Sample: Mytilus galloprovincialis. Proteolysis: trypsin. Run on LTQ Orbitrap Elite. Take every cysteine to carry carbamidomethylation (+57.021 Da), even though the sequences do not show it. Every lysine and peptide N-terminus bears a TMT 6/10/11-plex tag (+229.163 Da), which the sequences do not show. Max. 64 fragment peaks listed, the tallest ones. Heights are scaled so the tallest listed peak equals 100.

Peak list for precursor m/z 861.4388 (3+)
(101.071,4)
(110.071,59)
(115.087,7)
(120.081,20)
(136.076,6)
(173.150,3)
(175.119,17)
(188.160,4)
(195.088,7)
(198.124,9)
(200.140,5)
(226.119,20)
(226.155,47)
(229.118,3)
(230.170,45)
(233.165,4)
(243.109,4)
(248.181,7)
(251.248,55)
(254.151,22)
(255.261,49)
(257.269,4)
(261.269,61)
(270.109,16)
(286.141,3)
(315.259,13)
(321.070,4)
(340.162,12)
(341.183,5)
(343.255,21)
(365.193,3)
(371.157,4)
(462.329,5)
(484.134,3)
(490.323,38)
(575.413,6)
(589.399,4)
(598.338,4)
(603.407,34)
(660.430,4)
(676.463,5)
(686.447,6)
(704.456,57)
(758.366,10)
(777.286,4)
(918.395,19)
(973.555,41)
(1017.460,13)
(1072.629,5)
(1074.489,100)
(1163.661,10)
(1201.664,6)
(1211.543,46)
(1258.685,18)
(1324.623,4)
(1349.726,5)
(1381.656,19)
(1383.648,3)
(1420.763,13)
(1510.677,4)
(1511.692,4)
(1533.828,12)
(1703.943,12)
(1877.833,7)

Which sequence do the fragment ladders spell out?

In neutral form, the 3+ precursor at m/z 861.4388 has a mass of 2581.295 Da.

Series: y; read from: C-terminus; start: water plus a proton (19.018):
y1 175.119: +156.101 = R
y 598.338: +423.219 = residues left unassigned
y 758.366: +160.028 = C(+57.02)
y 918.395: +160.029 = C(+57.02)
y 1017.460: +99.065 = V
y 1074.489: +57.029 = G
y 1211.543: +137.054 = H
y 1324.623: +113.080 = L/I
y 1381.656: +57.033 = G
Gap from the last y ion to MH+: 1200.65 = residues left unassigned

Series: b; read from: N-terminus; start: a proton (1.007):
b1 343.255: +342.248 = L/I with the terminal +229.16
b2 490.323: +147.068 = F
b3 603.407: +113.084 = L/I
b4 704.456: +101.049 = T
b 973.555: +269.099 = residues left unassigned
b 1072.629: +99.074 = V
b 1201.664: +129.035 = E
b 1258.685: +57.021 = G

These steps get as far as LFLT[269.099]VEGLHGVCC[423.219]R, leaving the gaps open. I and L are not distinguished.

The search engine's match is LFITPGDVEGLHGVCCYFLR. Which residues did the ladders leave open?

PGD accounts for the 269.099 gap (calc. 269.101).
YFL accounts for the 423.219 gap (calc. 423.216).
Its calculated mass is 2581.302 Da, and the precursor gives 2581.295.

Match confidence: 0.99
Marked peaks: 175.119 -> y1 +R; 598.338 -> y4 +YFL; 758.366 -> y5 +C; 918.395 -> y6 +C; 1017.460 -> y7 +V; 1074.489 -> y8 +G; 1211.543 -> y9 +H; 1324.623 -> y10 +L; 1381.656 -> y11 +G; 1510.677 -> y12 +E; 343.255 -> b1 +L; 490.323 -> b2 +F; 603.407 -> b3 +I; 704.456 -> b4 +T; 973.555 -> b7 +PGD; 1072.629 -> b8 +V; 1201.664 -> b9 +E; 1258.685 -> b10 +G; 686.447 -> b4-H2O; 315.259 -> a1; 462.329 -> a2; 575.413 -> a3; 676.463 -> a4; 195.088 -> internal HG; 229.118 -> internal VE; 270.109 -> internal PGD; 286.141 -> internal VEG; 321.070 -> internal CC; 365.193 -> internal GLHG; 371.157 -> internal TPGD; 484.134 -> internal CCY; 110.071 -> H immonium; 120.081 -> F immonium; 136.076 -> Y immonium; 230.170 -> tag ion; 1511.692 -> y12+i